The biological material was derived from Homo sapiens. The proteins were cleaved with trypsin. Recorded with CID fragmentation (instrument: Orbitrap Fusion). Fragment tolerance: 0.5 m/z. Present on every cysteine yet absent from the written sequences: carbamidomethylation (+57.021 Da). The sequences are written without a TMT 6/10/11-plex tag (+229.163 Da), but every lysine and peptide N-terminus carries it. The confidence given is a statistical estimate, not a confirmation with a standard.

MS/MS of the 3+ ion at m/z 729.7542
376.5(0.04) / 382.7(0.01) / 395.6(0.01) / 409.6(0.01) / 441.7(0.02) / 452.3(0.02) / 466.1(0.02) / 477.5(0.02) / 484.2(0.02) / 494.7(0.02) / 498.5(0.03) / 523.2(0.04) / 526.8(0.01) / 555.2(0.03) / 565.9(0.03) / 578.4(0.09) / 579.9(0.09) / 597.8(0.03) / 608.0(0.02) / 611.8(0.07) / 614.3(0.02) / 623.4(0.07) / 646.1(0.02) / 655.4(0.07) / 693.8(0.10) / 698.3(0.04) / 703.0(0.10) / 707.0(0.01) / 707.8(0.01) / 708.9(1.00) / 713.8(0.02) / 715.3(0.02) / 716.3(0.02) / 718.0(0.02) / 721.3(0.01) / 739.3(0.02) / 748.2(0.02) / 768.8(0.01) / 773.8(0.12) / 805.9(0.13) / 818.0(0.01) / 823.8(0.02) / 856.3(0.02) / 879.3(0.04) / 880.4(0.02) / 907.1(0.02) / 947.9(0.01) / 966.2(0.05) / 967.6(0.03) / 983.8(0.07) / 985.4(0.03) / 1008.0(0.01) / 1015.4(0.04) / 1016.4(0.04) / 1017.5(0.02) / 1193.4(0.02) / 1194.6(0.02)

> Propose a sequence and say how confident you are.
KM[+15.9949]FIGGLSWDTTK
Match confidence: secure
Competing matches: none

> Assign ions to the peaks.
376.5: y1; 477.5: y2; 555.2: b6^2; 578.4: y3; 805.9: b10^2; 856.3: b11^2

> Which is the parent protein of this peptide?
Heterogeneous nuclear ribonucleoprotein D0 (HNRNPD, Q14103), residues 98 to 110.

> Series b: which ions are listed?
b6, b10 and b11.

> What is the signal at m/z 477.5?
What appears at m/z 477.5 is y2, namely the last 2 residues (TK), charge 1+.

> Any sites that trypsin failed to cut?
1 found, after K1.